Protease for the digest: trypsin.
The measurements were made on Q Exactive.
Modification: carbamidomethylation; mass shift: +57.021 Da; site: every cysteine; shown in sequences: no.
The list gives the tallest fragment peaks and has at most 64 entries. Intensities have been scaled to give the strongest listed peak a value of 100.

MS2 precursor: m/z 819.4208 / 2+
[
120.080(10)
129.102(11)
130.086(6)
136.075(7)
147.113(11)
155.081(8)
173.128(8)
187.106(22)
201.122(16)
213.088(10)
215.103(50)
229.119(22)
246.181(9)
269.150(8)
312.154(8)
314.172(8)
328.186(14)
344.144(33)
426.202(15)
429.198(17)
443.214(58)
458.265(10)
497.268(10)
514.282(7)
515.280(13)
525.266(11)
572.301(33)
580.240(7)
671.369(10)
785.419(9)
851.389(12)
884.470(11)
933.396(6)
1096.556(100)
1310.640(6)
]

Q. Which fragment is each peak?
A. {"147.113": "y(1)", "246.181": "y(2)", "458.265": "y(4)", "515.280": "y(5)", "572.301": "y(6)", "671.369": "y(7)", "785.419": "y(8)", "884.470": "y(9)", "1096.556": "y(11)", "1310.640": "y(13)", "215.103": "b(2)", "328.186": "b(3)", "443.214": "b(4)", "129.102": "y(1)-H2O", "130.086": "y(1)-NH3", "497.268": "y(5)-H2O", "187.106": "a(2)", "155.081": "int GP", "201.122": "int DI-CO", "213.088": "int PD", "229.119": "int DI", "312.154": "int DVP", "344.144": "int DID", "525.266": "int PDVNV"}

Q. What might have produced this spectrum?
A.
  VDIDVPDVNVGGPDVK 99%

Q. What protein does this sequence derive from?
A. AHNAK nucleoprotein (Ahnak, A0ABK0LFP9), residues 4091 to 4106.